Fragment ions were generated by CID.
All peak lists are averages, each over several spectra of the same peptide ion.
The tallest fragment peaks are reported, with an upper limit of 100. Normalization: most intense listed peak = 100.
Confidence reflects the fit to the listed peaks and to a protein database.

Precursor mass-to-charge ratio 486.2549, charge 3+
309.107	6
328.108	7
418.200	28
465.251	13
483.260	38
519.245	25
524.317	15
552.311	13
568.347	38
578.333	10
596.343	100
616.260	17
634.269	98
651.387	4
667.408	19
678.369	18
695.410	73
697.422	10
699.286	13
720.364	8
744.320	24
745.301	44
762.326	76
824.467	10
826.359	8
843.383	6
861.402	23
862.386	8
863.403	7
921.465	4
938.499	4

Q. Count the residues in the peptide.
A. Number of residues: 13.

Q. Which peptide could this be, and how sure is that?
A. QRPTIVQDTADGR, probability 99%

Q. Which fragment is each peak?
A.
y4: 418.200
b4-18: 465.251
b4: 483.260
y5: 519.245
a5: 568.347
b5-18: 578.333
b5: 596.343
y6-18: 616.260
y6: 634.269
a6: 667.408
b6: 695.410
y7-18: 744.320
y7-17: 745.301
y7: 762.326
y8-18: 843.383
y8: 861.402
b8-17: 921.465
b8: 938.499

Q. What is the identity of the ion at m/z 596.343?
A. Peak at m/z 596.343, assigned b5: the first 5 residues (QRPTI), charge 1+.